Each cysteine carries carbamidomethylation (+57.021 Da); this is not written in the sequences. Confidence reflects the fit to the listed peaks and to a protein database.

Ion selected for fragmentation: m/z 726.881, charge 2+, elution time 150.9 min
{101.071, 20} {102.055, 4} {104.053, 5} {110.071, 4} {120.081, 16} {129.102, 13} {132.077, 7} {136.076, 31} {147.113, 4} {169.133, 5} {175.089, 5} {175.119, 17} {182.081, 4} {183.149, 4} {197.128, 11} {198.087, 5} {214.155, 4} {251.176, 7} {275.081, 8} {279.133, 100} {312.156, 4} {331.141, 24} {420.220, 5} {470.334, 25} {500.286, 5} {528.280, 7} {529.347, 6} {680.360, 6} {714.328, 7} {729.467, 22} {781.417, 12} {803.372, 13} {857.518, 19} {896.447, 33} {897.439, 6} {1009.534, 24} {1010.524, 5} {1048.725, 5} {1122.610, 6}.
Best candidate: MAQLLDTFLSTGR
Estimated confidence: 0.99
Molecular formula: C63H105N17O20S; Theoretical neutral mass: 1451.7442 Da; Intensity explained: 34%; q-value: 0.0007; Precursor neutral mass: 1451.747 Da; Residues the ladder does not order: M1-Q3, F8-L9, S10-G12
Assignments: {"101.071": "Imm-Q", "104.053": "Imm-M", "120.081": "Imm-F", "175.089": "a(2)", "175.119": "y(1)", "331.141": "b(3)", "420.220": "y(4)", "680.360": "y(6)", "781.417": "y(7)", "896.447": "y(8)", "1009.534": "y(9)", "1122.610": "y(10)"}

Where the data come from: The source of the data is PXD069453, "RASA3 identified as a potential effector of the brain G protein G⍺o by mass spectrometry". Taxon: Mus musculus. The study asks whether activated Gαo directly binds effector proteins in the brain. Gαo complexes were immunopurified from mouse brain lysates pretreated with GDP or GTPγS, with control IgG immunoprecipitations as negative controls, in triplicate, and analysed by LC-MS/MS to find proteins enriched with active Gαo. Recorded for this sample: material: whole brain lysate immunoprecipitate; treatment: anti-Gαo IP, GDP; dose: 100 µM nucleotide; extract: gel plug in-gel tryptic digest. The digestion used trypsin. Instrument = Q Exactive Plus.